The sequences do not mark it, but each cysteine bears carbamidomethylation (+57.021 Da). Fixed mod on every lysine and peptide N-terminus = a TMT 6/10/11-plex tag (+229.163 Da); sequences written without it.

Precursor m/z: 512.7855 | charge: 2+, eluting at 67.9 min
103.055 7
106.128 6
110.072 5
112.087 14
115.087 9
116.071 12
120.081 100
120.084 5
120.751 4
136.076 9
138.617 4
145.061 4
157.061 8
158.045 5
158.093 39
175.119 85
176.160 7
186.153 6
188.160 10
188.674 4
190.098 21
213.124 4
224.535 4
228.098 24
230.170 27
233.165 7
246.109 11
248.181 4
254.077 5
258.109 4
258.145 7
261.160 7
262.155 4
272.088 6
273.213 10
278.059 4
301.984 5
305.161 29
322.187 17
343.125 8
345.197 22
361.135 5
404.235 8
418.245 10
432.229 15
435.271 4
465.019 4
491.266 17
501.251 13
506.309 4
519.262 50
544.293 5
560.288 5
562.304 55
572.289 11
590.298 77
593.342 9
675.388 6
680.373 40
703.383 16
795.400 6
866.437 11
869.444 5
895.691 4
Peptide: DSSALFR
Match probability: 99%
Mods: only the fixed ones | Elemental formula: C42[13C]4H74N11[15N]O14 | Matched intensity: 75% | Bonds covered: 6 of 6 | From protein: Deoxyhypusine hydroxylase (nero, Q9V9U4) | Protein positions: 201-207 | Protein's organism: Drosophila melanogaster | Residues the ladder does not order: none
Annotation: 112.09: imm R-NH3, 120.08: imm F, 158.09: y_1-NH3, 175.12: y_1, 228.10: SSA-H2O internal, 230.17: tag ion, 233.17: LF-CO internal, 246.11: SSA internal, 261.16: LF internal, 305.16: y_2-NH3, 322.19: y_2, 345.20: b_1, 404.24: a_2, 418.25: y_3-NH3, 432.23: b_2, 435.27: y_3, 491.27: a_3, 501.25: b_3-H2O, 506.31: y_4, 519.26: b_3, 562.30: a_4, 572.29: b_4-H2O, 590.30: b_4, 593.34: y_5, 675.39: a_5, 680.37: y_6, 703.38: b_5

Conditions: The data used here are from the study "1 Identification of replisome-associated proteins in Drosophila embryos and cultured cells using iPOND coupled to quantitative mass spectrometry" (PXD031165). The sample analysed here came from Drosophila melanogaster. Experimental condition: material: whole embryos; time: 3-5 h after egg laying (post-MZT); extract: iPOND streptavidin pull-down of EdU-labelled nascent chromatin; multiplexed conditions: EdU pulse and thymidine chase replicates. Cleaved with trypsin. The fragments were produced by HCD.